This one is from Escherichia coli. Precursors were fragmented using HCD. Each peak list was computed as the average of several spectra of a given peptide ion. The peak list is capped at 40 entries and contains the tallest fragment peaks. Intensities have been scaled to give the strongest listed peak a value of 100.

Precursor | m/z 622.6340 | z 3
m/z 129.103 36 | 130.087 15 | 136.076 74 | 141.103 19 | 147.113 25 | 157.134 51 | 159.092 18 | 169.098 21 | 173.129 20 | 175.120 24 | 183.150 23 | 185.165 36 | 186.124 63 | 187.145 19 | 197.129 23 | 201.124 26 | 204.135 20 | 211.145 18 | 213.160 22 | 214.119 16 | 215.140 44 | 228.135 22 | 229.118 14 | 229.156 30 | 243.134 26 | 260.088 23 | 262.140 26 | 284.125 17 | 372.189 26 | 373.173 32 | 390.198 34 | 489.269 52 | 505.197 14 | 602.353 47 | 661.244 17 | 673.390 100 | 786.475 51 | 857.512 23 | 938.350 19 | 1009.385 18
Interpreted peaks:
| m/z | ion |
|---|---|
| 147.113 | y1+ +K |
| 262.140 | y2+ +D |
| 390.198 | y3+ +Q |
| 489.269 | y4+ +V |
| 602.353 | y5+ +L |
| 673.390 | y6+ +A |
| 786.475 | y7+ +I |
| 857.512 | y8+ +A |
| 260.088 | b3+ +SGD |
| 661.244 | b7+ |
| 938.350 | b9+ +YN |
| 1009.385 | b10+ +A |
| 129.103 | y1-H2O+ |
| 130.087 | y1-NH3+ |
| 372.189 | y3-H2O+ |
| 373.173 | y3-NH3+ |
| 185.165 | internal LV-CO |
| 213.160 | internal LV |
| 228.135 | internal VQ |
| 136.076 | imm. Y |
Rank 1: SGDANTDYNAAIALVQDK (secure)
Mods: none | Molecular formula: C78H124N22O31 | Matched intensity: 58% | Bond coverage: 11 of 17